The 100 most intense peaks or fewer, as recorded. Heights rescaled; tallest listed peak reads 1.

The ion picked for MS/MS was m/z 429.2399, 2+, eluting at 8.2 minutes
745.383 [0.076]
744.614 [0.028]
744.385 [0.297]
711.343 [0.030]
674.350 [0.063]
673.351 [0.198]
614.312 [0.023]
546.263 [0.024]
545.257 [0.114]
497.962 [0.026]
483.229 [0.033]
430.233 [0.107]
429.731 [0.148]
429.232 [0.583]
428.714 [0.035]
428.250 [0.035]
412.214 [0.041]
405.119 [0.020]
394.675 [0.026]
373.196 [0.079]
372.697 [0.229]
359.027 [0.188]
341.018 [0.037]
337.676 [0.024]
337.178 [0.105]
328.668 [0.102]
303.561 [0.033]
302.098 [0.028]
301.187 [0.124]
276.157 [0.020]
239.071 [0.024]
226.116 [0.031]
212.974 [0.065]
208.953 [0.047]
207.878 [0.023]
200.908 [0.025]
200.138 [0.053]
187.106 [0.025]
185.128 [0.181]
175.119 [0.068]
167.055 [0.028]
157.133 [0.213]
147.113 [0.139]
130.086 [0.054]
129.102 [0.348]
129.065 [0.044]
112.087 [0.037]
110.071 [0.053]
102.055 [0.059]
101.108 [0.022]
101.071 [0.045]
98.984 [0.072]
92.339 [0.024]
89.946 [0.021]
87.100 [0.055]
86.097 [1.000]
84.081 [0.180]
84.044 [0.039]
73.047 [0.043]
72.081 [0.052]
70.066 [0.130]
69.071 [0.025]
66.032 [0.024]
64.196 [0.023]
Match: IAKDEGPK (98%)
Modified residues: none
Formula: C37H64N10O13
Monoisotopic mass: 856.4654 Da
Bond coverage: 6 of 7
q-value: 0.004
Protein match: ADP/ATP translocase 1 (SLC25A4, P02722)
Residues: 261-268
Taxon: Bos taurus
Stretches of unproven order: D4-E5
Marked peaks: immonium P at 70.066, immonium E-H2O at 84.044, immonium K-NH3 at 84.081, immonium L/I at 86.097, immonium L/I M+1 at 87.100, immonium K at 101.108, immonium E at 102.055, y(1)-H2O at 129.102, y(1)-NH3 at 130.086, y(1) at 147.113, a(2) at 157.133, b(2) at 185.128, internal-AK at 200.138, y(3) at 301.187, internal-DEG at 302.098, y(6)-NH3²⁺ at 328.668, y(6)²⁺ at 337.178, y(7)²⁺ at 372.697, y(7)²⁺ M+1 at 373.196, y(4)-H2O at 412.214, y(5) at 545.257, y(5) M+1 at 546.263, b(6) at 614.312, y(6) at 673.351, y(6) M+1 at 674.350, y(7) at 744.385, y(7) M+1 at 745.383

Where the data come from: Taxon: Bos taurus. The sample: strain: German Holstein; material: kidney cortex and medulla; medium: total mixed ration, 15% crude protein. Proteolytic enzyme: trypsin. Source instrument: Q Exactive HF.